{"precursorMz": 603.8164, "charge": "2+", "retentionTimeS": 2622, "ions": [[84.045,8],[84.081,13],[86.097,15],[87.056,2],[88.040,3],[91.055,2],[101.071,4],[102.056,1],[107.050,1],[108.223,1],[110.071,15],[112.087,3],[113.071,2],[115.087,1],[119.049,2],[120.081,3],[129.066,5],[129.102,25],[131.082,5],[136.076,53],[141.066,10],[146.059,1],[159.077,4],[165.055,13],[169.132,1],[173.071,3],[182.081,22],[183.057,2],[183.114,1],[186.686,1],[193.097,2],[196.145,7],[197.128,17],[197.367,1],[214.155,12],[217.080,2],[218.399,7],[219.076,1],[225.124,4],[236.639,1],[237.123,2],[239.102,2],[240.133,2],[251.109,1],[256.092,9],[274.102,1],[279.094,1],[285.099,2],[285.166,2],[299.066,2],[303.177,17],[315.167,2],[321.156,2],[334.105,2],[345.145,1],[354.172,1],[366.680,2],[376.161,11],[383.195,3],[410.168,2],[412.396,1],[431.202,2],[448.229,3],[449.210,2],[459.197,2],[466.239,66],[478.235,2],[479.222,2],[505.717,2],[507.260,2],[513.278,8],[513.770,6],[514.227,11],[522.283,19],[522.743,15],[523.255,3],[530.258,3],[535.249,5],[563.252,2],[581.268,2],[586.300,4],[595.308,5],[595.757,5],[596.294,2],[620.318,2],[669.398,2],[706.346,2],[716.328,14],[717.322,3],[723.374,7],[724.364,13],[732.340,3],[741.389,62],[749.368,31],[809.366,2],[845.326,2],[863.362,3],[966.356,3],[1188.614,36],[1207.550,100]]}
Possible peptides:
1. QLRDLDQRY (high)
Modified residues: none; Error: +2.5 ppm; Backbone bonds with an ion: 4 of 8; From protein: TATA element modulatory factor (TMF1, P82094); Protein's organism: Homo sapiens; Precursor neutral mass: 1205.618 Da; Order not fixed by the main ion series: Q1-D4, Q7-R8
Explained peaks: 84.045: Imm-Q-NH3 | 86.097: Imm-L/I | 88.040: Imm-D | 101.071: a1 | 112.087: Imm-R-NH3 | 136.076: Imm-Y | 182.081: y1 | 214.155: a2 | 225.124: b2-NH3 | 321.156: y2-NH3 | 448.229: y3-H2O | 449.210: y3-NH3 | 466.239: y3 | 513.278: b4 | 563.252: y4-H2O | 581.268: y4 | 723.374: b6-H2O | 724.364: b6-NH3 | 741.389: b6

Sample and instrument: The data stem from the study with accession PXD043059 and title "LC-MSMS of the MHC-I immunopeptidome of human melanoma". The sample was taken from Homo sapiens. Sample details: extract: MHC class I immunoprecipitated peptides. The samples were not digested with a protease. The instrument in this experiment was orbitrap.